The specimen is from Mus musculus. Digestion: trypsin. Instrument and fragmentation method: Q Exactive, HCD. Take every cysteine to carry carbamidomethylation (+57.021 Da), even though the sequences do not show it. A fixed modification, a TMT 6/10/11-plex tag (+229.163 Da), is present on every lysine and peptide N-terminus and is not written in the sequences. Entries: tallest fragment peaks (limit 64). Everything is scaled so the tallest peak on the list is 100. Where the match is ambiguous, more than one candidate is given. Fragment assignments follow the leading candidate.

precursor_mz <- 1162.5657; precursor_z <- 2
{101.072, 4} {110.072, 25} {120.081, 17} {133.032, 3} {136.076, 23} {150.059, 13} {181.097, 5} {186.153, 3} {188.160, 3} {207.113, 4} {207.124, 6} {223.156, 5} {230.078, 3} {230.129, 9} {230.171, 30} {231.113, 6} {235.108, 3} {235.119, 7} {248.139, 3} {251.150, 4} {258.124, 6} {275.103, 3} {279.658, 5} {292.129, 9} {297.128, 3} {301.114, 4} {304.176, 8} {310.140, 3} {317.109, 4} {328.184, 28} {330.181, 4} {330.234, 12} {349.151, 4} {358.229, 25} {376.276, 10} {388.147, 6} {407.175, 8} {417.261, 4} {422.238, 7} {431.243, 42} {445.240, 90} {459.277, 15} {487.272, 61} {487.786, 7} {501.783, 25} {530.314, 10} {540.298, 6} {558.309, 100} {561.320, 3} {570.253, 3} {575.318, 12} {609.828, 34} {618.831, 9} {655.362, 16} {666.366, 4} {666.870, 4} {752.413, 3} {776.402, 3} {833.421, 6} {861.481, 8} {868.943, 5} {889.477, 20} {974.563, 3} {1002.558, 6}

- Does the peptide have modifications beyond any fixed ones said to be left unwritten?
  No reportable modification.

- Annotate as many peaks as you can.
  150.059 → y1
297.128 → y2
358.229 → b1
487.272 → b2
558.309 → b3
655.362 → b4
752.413 → b5
889.477 → b6
1002.558 → b7
618.831 → b9++
776.402 → b12++
833.421 → b13++
868.943 → b14++
407.175 → y3-H2O
540.298 → b3-H2O
609.828 → b9-H2O++
666.366 → b10-H2O++
330.234 → a1
459.277 → a2
530.314 → a3
861.481 → a6
974.563 → a7
207.113 → int(FS-CO)
207.124 → int(PH-CO)
223.156 → int(HI-CO)
230.078 → int(DN)
235.108 → int(FS)
235.119 → int(PH)
251.150 → int(HI)
292.129 → int(YQ)
301.114 → int(DNA)
317.109 → int(SDN)
349.151 → int(NAY)
388.147 → int(SDNA)
101.072 → imm(Q)
110.072 → imm(H)
120.081 → imm(F)
136.076 → imm(Y)
230.171 → cleaved tag
666.870 → b10-H2O++ isotope

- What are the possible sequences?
  QEAPPHIFSISDNAYQFM 99%

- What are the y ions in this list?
  y1 and y2.

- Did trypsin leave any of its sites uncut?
  No missed cleavages.